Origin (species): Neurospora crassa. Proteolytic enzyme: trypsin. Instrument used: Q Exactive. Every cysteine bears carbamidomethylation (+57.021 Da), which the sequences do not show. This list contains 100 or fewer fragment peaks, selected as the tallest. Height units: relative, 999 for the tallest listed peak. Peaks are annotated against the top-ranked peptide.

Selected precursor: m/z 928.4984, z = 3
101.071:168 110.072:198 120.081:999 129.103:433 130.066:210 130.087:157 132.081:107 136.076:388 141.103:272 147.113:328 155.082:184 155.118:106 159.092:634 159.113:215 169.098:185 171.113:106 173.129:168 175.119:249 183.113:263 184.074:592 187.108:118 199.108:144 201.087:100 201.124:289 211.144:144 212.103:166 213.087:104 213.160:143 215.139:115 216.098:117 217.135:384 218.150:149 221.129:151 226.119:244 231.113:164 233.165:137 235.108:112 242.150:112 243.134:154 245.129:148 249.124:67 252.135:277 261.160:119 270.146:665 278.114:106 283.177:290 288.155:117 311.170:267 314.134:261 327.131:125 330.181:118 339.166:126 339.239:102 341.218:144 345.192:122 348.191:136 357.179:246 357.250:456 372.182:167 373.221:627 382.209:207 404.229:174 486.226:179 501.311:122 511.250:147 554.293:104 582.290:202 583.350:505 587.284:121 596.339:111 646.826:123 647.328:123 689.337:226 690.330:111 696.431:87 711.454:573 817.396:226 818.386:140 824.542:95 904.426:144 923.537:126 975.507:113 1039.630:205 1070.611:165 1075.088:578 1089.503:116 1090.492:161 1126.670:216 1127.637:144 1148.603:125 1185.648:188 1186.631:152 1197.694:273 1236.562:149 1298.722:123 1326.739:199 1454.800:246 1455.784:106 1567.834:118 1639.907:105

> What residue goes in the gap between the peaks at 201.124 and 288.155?
A difference of 87.031 is observed; it matches serine (S), residue mass 87.032.

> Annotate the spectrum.
175.119 y1 | 373.221 y3 | 501.311 y4 | 711.454 y6 | 824.542 y7 | 1039.630 y10 | 1126.670 y11 | 1197.694 y12 | 1326.739 y13 | 1454.800 y14 | 1075.088 y22++ | 201.124 b2 | 288.155 b3 | 183.113 b2-H2O | 270.146 b3-H2O | 173.129 a2 | 212.103 PGG internal | 216.098 ASG internal | 311.170 PGGV internal | 330.181 VTF-H2O internal | 339.239 PLK internal | 348.191 VTF internal | 357.179 GVAE internal | 382.209 PGGVA internal | 511.250 PGGVAE internal | 101.071 Q immonium | 120.081 F immonium

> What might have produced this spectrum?
LSSVTFPGGVAEALQEASGGTLPLKPTR
Posterior probability: 99%
Other contenders: none

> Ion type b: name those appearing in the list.
b2 and b3.